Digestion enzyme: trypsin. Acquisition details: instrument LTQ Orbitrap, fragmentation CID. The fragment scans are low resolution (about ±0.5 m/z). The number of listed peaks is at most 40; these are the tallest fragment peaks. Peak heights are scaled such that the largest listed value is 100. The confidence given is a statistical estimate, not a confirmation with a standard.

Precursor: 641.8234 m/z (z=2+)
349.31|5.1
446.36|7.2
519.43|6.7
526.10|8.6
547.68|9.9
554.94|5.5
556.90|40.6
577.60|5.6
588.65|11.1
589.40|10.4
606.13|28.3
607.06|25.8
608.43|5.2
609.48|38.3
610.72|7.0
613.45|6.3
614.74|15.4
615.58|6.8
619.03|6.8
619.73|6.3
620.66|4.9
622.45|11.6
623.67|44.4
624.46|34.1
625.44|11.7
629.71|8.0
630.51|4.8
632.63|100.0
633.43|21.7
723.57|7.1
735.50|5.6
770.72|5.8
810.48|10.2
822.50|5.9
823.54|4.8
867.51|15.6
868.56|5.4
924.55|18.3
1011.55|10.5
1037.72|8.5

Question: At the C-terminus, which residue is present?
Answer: R = arginine.

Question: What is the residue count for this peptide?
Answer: Length: 13 residues.

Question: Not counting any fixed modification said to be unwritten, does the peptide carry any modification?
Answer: Modifications to report: none.

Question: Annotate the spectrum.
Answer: 632.63: p-H2O^2 | 556.90: y11^2 | 609.48: y5 | 924.55: y9 | 867.51: y8 | 1011.55: y10 | 810.48: y7 | 1037.72: b11 | 446.36: y4 | 723.57: y6 | 613.45: y12^2 | 868.56: y8 13C

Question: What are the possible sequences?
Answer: GLTSGGSNYSLAR [99%]

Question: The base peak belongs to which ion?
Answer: That peak, m/z 632.63, is p-H2O^2: the whole peptide after loss of water.

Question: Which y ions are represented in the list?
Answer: y4, y5, y6, y7, y8, y9, y10, y11 and y12.

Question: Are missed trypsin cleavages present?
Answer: The peptide contains none.

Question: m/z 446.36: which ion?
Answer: The annotation at m/z 446.36 is y4, which stands for the last 4 residues (SLAR), charge 1+.